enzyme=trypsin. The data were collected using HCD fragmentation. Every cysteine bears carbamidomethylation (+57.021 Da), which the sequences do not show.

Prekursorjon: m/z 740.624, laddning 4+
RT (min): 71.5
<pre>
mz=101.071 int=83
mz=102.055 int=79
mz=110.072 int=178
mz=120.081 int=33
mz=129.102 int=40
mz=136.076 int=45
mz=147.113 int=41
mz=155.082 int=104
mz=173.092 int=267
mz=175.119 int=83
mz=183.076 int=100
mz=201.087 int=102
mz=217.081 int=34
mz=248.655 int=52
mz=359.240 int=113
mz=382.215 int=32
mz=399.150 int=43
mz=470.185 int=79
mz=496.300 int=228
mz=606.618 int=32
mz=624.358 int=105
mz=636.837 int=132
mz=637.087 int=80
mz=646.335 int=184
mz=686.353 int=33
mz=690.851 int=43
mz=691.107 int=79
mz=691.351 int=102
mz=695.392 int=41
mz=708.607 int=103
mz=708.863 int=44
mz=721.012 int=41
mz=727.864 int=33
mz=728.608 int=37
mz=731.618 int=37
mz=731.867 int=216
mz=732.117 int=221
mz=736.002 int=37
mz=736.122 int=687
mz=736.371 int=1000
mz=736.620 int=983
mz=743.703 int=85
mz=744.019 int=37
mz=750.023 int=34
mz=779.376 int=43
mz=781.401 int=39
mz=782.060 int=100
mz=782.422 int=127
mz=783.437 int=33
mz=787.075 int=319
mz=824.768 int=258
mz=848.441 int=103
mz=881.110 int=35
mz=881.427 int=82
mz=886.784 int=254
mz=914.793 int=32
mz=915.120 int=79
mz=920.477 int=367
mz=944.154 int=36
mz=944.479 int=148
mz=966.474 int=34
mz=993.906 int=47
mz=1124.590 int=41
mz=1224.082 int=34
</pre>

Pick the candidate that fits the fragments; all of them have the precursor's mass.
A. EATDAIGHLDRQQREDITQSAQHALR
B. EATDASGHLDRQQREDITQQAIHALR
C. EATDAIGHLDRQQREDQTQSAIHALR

A, that is, EATDAIGHLDRQQREDITQSAQHALR.

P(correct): 99%
Labelled peaks:
175.119 y1 +R
359.240 y3 +AL
496.300 y4 +H
248.655 y4++
624.358 y5 +Q
695.392 y6 +A
782.422 y7 +S
646.335 y16+++
787.075 y20+++
824.768 y21+++ +I
848.441 y22+++ +A
886.784 y23+++ +D
920.477 y24+++ +T
944.154 y25+++ +A
201.087 b2 +EA
779.376 b21+++
183.076 b2-H2O
399.150 b4-H2O
470.185 b5-H2O
966.474 b17-NH3++
1224.082 b22-NH3++
102.055 a1
173.092 a2
736.122 p-H2O++++
736.371 p-NH3++++
217.081 TD internal
101.071 imm. Q
110.072 imm. H
736.620 p-NH3++++ M+1